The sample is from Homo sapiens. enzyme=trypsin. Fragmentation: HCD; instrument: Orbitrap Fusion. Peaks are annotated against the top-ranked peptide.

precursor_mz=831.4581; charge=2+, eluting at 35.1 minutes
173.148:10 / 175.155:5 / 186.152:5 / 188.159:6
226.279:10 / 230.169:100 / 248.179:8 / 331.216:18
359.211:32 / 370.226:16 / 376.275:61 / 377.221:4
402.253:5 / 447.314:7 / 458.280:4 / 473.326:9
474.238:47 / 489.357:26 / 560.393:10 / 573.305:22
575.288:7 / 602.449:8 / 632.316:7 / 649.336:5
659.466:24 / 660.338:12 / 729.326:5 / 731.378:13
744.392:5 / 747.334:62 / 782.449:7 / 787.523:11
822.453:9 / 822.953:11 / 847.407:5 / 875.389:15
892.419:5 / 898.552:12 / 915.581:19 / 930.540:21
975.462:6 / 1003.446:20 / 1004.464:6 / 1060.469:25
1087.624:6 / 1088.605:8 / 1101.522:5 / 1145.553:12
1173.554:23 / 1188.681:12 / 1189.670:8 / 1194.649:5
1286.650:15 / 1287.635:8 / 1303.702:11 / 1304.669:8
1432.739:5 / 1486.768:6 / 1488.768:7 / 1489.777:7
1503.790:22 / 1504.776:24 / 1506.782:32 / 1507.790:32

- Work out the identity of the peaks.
  376.28 -> y1, 489.36 -> y2, 602.45 -> y3, 659.47 -> y4, 787.52 -> y5, 915.58 -> y6, 1087.62 -> y8, 1188.68 -> y9, 1303.70 -> y10, 359.21 -> b1, 474.24 -> b2, 575.29 -> b3, 632.32 -> b4, 747.33 -> b5, 875.39 -> b6, 1003.45 -> b7, 1060.47 -> b8, 1173.55 -> b9, 1286.65 -> b10, 898.55 -> y6-NH3, 729.33 -> b5-H2O, 331.22 -> a1, 975.46 -> a7, 1145.55 -> a9, 822.45 -> p-H2O^2, 822.95 -> p-NH3^2, 230.17 -> whole tag

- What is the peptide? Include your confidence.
  [TMT6plex]-EDTGDQQGLLK[TMT6plex] [99%]

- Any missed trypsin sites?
  Count: 0.

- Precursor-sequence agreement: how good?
  Using the theoretical m/z of 831.4592, one obtains an error of -1.3 ppm.

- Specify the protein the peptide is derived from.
  Chromatin assembly factor 1 subunit A (CHAF1A, Q13111), residues 152 to 162.

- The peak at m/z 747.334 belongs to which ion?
  That peak, m/z 747.334, is b5: the first 5 residues (EDTGD), charge 1+.